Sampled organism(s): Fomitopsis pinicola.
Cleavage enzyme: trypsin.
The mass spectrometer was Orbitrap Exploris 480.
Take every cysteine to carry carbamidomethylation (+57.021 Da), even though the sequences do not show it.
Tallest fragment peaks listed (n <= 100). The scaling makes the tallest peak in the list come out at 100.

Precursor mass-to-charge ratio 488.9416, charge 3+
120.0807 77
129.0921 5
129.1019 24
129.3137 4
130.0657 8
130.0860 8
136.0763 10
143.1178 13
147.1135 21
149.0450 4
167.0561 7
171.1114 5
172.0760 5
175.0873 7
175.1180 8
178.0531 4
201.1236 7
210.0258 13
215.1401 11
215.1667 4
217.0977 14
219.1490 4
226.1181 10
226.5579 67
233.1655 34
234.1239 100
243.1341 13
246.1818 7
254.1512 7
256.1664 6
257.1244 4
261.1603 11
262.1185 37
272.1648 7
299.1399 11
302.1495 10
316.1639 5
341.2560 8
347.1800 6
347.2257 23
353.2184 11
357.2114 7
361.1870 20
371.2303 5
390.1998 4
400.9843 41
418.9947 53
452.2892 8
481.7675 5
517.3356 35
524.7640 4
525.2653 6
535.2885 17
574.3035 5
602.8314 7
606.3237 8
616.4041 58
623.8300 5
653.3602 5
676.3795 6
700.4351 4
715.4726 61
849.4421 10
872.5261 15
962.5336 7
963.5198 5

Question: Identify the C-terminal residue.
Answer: Residue: lysine (K).

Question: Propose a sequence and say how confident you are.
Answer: IFLELDKAPQYK
Probability correct: 0.99

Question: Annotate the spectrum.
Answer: 120.08 immonium F, 129.10 y1-H2O, 130.09 y1-NH3, 136.08 immonium Y, 147.11 y1, 233.17 a2, 261.16 b2, 357.21 int(LDK), 390.20 int(FLE), 481.77 y8++, 535.29 y4, 602.83 y10++, 606.32 y5, 676.38 y11++, 849.44 y7, 962.53 y8
Another precursor seems to contribute: NFVVGITVK/2 at m/z 488.80, with 246.18 y2, 262.12 b2, 361.19 b3, 517.34 y5, 616.40 y6, 715.47 y7